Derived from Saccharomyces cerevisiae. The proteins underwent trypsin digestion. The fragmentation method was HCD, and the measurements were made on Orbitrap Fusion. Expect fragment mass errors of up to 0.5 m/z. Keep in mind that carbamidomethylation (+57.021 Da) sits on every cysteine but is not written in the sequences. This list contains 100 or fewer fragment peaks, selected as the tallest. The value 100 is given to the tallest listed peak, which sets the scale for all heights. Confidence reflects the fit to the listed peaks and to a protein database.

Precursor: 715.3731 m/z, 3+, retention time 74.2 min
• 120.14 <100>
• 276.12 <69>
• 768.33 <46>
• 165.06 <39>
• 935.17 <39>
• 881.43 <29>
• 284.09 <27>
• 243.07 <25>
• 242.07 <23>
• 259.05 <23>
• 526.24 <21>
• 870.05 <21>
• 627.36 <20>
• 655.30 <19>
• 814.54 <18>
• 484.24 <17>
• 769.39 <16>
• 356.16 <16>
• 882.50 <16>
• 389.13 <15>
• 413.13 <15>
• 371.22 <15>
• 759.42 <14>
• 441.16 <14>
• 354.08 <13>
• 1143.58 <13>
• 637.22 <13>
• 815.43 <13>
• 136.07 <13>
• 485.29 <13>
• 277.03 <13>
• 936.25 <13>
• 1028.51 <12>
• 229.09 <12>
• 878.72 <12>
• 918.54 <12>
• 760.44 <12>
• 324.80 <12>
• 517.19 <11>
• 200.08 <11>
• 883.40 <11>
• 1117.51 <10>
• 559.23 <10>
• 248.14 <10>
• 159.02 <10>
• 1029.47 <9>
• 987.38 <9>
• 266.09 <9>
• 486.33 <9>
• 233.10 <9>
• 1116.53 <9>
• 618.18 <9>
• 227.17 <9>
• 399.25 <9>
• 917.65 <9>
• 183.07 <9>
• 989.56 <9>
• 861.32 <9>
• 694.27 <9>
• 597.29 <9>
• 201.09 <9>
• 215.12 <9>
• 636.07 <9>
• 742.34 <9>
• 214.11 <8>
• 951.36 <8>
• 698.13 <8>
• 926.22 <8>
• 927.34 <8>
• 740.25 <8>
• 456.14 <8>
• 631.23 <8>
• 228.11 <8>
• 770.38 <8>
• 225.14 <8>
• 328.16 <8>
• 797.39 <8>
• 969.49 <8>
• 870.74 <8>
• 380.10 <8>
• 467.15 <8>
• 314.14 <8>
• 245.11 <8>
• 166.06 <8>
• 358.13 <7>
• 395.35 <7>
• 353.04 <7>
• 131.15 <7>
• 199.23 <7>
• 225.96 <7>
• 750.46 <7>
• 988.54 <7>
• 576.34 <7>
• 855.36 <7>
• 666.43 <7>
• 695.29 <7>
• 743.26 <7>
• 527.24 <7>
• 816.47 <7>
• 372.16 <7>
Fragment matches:
y2 +HK 284.09
y3 +E 413.13
y4 +L 526.24
y5 +E 655.30
y5++ 328.16
y6 +L 768.33
y7 +I 881.43
y7++ 441.16
y8 +F 1028.51
y9 +D 1143.58
y13++ 814.54
y14++ +Q 878.72
y15++ +L 935.17
b2 +FQ 276.12
b3 +L 389.13
b4 +Q 517.19
b5 +N 631.23
b6 +Q 759.42
b9 +LED 1116.53
b9++ 559.23
y2-H2O 266.09
b7-NH3 855.36
a2 248.14
b2-NH3 or b4++ 259.05
y5-H2O or y10++ 637.22
F immonium 120.14
y4 isotope 527.24
y6 isotope 769.39
y7 isotope 882.50
y8 isotope 1029.47
Likeliest peptide: FQLQNQLEDFILELEHK (confident)
Mods: none; Monoisotopic mass: 2143.0950 Da; Error: +1.2 ppm; Explained intensity: 46%; Bond coverage: 13 of 16; Taxon: Saccharomyces cerevisiae; Precursor neutral mass: 2143.097 Da; Residues whose order the peaks leave open: F1-Q2, L7-E8, H16-K17